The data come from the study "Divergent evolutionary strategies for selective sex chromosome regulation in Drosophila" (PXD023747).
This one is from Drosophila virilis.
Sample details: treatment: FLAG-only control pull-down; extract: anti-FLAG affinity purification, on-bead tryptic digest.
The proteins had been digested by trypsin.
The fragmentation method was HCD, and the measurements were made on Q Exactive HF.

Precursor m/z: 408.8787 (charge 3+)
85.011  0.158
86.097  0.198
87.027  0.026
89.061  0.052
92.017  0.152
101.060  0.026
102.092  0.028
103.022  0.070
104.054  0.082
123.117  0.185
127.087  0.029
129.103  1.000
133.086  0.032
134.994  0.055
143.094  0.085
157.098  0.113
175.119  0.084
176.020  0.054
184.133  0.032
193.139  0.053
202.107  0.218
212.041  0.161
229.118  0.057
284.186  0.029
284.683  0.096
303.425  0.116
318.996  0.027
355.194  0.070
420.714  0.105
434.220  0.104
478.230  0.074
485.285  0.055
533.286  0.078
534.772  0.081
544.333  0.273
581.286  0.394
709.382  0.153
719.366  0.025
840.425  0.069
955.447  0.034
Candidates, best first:
1. GVLDMKFMQR 99%
Elemental formula: C53H89N15O14S2
Calculated monoisotopic mass: 1223.6155 Da
Error: -1.0 ppm
Intensity explained: 55%
Species: Drosophila virilis
Matched peaks:
85.011  0.158 <?>
86.097  0.198 <imm. L/I>
87.027  0.026 <?>
89.061  0.052 <?>
92.017  0.152 <?>
101.060  0.026 <?>
102.092  0.028 <?>
103.022  0.070 <?>
104.054  0.082 <imm. M>
123.117  0.185 <?>
127.087  0.029 <?>
129.103  1.000 <a_2>
133.086  0.032 <?>
134.994  0.055 <?>
143.094  0.085 <?>
157.098  0.113 <b_2>
175.119  0.084 <y_1>
176.020  0.054 <?>
184.133  0.032 <?>
193.139  0.053 <?>
202.107  0.218 <?>
212.041  0.161 <?>
229.118  0.057 <int. LD>
284.186  0.029 <?>
284.683  0.096 <?>
303.425  0.116 <?>
318.996  0.027 <?>
355.194  0.070 <y_5++>
420.714  0.105 <y_6++>
434.220  0.104 <y_3>
478.230  0.074 <y_7++>
485.285  0.055 <?>
533.286  0.078 <?>
534.772  0.081 <y_8++>
544.333  0.273 <?>
581.286  0.394 <y_4>
709.382  0.153 <y_5>
719.366  0.025 <?>
840.425  0.069 <y_6>
955.447  0.034 <y_7>